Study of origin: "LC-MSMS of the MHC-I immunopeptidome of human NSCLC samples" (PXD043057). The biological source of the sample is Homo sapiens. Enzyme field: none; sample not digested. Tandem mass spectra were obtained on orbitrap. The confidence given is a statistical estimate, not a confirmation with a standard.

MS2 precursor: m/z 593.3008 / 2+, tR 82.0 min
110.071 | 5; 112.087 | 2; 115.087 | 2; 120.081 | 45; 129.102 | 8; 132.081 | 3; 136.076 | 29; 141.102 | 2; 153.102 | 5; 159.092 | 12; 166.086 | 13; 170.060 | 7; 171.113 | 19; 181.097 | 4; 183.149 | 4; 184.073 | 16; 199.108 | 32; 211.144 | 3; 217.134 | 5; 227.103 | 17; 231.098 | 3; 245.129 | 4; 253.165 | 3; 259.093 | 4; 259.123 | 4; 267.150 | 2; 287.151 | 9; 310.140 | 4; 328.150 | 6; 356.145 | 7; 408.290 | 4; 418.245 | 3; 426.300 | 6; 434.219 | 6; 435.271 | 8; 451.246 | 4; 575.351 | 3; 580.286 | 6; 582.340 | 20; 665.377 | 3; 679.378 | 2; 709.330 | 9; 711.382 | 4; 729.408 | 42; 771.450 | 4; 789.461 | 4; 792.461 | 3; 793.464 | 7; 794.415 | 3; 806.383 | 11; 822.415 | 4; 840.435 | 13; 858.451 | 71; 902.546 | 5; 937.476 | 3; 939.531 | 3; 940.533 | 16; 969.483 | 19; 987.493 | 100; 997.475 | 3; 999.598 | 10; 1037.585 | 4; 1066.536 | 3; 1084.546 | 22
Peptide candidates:
1) TPEEFFRIF [99%]
Mods: none
Monoisotopic mass: 1184.5866 Da
Precursor mass error: +0.4 ppm
Cleavages seen: 7 of 8
Precursor neutral mass: 1184.587 Da
Order not shown by the fragments: R7-I8
Peak annotations: {"y7": 987.493, "y6": 858.451, "Imm-F": 120.081, "y5": 729.408, "b2": 199.108, "y8": 1084.546, "y4": 582.340, "a2": 171.113, "y7-H2O": 969.483, "internal PE": 227.103, "y1": 166.086, "y6-H2O": 840.435, "internal PEEFFR": 806.383, "y3": 435.271, "internal PEE": 356.145, "internal EFFR": 580.286, "b3": 328.150, "internal FFR": 451.246, "b3-H2O": 310.140, "b2-H2O": 181.097, "internal EE": 259.093, "y3-NH3": 418.245, "y8-H2O": 1066.536, "internal EE-CO": 231.098, "Imm-R-NH3": 112.087}